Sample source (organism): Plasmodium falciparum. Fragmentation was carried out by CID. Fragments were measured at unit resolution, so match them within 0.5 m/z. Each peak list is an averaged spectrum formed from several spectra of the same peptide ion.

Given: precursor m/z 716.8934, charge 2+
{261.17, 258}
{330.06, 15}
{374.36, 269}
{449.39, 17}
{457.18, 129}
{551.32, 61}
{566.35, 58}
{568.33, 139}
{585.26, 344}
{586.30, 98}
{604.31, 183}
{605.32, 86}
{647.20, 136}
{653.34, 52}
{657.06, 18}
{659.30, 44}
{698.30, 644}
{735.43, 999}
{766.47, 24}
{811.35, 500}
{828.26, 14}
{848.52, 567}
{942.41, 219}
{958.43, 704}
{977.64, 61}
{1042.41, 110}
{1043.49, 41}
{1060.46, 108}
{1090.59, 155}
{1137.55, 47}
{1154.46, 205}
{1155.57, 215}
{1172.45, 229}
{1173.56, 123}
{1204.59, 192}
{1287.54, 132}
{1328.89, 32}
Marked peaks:
261.17,y(2)
374.36,y(3)
457.18,b(4)
568.33,b(5)-NH3
585.26,b(5)
586.30,b(5) 13C
604.31,y(5)-H2O
659.30,y(11)^2
698.30,b(6)
735.43,y(6)
811.35,b(7)
848.52,y(7)
958.43,b(8)
1042.41,b(9)-NH3
1043.49,b(9)-NH3 13C
1090.59,y(9)
1154.46,b(10)-H2O
1155.57,b(10)-NH3
1172.45,b(10)
1173.56,b(10) 13C
1204.59,y(10)
Peptide: DINNQILFTLNK
Conf.: very strong
PTMs: none
Explained intensity: 85%
Stretches of unproven order: N11-K12